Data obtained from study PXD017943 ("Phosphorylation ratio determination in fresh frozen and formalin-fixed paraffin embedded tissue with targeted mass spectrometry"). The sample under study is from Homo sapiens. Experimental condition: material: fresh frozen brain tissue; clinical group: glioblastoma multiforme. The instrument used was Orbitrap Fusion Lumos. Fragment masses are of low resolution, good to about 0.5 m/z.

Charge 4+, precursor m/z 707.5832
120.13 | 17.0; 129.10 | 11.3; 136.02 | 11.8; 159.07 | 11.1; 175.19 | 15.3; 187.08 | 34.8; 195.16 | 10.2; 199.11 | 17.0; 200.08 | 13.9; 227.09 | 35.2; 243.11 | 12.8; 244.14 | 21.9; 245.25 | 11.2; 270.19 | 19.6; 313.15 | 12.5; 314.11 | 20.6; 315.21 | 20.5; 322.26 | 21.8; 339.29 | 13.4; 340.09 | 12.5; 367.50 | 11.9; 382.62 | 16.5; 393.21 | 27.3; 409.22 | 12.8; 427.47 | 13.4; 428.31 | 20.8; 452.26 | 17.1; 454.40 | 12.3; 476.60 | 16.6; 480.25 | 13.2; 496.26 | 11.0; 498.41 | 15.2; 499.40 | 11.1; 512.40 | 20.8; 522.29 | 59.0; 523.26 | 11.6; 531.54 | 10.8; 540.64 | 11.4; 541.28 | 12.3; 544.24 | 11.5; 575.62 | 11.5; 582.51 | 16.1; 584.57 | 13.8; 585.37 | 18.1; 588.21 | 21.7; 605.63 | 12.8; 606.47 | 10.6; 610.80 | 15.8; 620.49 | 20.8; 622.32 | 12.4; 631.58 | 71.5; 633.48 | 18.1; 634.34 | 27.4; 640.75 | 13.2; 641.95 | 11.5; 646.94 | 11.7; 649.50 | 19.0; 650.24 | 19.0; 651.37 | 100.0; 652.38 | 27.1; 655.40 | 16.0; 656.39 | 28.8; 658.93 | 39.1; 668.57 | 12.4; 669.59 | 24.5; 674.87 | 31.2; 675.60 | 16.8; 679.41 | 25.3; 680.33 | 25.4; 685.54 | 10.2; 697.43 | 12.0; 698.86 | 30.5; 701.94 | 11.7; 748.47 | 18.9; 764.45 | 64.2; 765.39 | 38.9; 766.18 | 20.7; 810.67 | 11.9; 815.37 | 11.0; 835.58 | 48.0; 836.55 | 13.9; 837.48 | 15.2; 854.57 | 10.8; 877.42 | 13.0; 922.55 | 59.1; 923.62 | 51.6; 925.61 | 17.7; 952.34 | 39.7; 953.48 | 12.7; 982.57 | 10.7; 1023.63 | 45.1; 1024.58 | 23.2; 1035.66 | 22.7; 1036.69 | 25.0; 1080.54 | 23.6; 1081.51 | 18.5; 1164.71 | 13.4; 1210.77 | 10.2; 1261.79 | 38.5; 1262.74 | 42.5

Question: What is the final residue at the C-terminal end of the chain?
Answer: Residue: arginine (R).

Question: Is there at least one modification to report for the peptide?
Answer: Yes (phosphorylation on S3).

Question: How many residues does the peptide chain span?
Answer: 27 amino acid residues.

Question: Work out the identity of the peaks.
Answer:
mz,ion
120.13,immonium F
129.10,a1
175.19,y1
227.09,b4-H3PO4++
270.19,b2
322.26,y2
339.29,b3-H3PO4
393.21,y3
409.22,a3
512.40,b9++
522.29,y4
523.26,y4 M+1
620.49,b13-H3PO4++
631.58,y11++
651.37,y5
652.38,y5 M+1
669.59,b13++
674.87,y12++
679.41,b5
748.47,b6-H2O
764.45,y6
765.39,y6 M+1
835.58,y7
836.55,y7 M+1
854.57,b8-H3PO4
877.42,b7-H2O
922.55,y8
925.61,b9-H3PO4
952.34,b8
982.57,b10-H3PO4
1023.63,b9
1024.58,b9 M+1
1035.66,y9
1080.54,b10
1081.51,b10 M+1
1164.71,y10
1261.79,y11

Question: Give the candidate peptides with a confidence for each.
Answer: {"RLS[+79.9663]LESEGAGEGAAASPELSALEEAFR": "near certain, 98%"}

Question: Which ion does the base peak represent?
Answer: At m/z 651.37 the ion is y5, which denotes the last 5 residues (EEAFR), charge 1+.

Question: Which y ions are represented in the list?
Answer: y1, y2, y3, y4, y5, y6, y7, y8, y9, y10, y11 and y12.